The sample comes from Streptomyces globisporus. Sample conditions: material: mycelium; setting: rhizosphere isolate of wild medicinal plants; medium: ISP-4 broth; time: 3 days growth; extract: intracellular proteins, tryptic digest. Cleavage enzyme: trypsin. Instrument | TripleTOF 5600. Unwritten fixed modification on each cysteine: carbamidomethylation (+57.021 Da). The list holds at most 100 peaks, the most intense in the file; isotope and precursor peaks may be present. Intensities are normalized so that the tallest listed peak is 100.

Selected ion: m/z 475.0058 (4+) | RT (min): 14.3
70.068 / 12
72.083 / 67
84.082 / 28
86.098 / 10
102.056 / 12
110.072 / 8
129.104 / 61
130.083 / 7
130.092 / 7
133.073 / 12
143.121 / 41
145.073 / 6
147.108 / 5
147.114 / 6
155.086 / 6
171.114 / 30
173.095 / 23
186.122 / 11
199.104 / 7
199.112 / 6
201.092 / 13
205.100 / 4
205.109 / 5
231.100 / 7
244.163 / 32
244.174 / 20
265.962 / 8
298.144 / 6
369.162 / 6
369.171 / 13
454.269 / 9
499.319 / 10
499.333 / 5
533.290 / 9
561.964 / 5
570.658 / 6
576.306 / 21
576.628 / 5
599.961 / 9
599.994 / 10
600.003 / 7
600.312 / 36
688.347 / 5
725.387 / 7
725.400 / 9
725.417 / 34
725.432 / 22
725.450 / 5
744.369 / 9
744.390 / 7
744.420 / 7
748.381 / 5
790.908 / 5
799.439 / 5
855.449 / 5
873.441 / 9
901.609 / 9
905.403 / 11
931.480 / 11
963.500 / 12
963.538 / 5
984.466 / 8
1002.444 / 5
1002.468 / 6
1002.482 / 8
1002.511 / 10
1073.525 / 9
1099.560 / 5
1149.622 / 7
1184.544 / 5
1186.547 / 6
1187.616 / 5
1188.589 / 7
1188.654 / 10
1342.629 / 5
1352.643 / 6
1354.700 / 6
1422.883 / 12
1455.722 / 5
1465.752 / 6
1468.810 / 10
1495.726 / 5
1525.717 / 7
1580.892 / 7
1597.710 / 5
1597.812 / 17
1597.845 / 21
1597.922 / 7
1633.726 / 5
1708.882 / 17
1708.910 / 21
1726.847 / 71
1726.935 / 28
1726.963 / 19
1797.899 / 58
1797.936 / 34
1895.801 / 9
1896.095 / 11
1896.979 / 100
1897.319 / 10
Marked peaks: 72.083 -> Imm-V, 129.104 -> y1-H2O+, 1797.936 -> y17+, 725.417 -> y7+, 244.163 -> y2+, 171.114 -> b2+, 84.082 -> Imm-K-NH3, 576.306 -> y16+++, 1597.845 -> y15+, 1708.882 -> y16-H2O+, 70.068 -> Imm-P, 102.056 -> Imm-E, 1468.810 -> y14+, 86.098 -> Imm-L/I, 599.994 -> y17+++, 499.319 -> y5+, 533.290 -> y15+++, 147.114 -> y1+, 799.439 -> y15++, 855.449 -> y16-NH3++, 790.908 -> y15-NH3++
Sequence: VAEETTRAEGKPEAALPK (fairly high)
PTMs: none
Formula: C81H137N23O29
Calculated monoisotopic mass: 1895.9953 Da
Explained intensity: 32%
Cleavages seen: 8 of 17
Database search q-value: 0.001
From protein: Elongation factor Ts (tsf, A0ABM9GP53)
Residues: 212-229
Species: Streptomyces globisporus
Order not fixed by the main ion series: T5-K11, P12-E13, A14-L16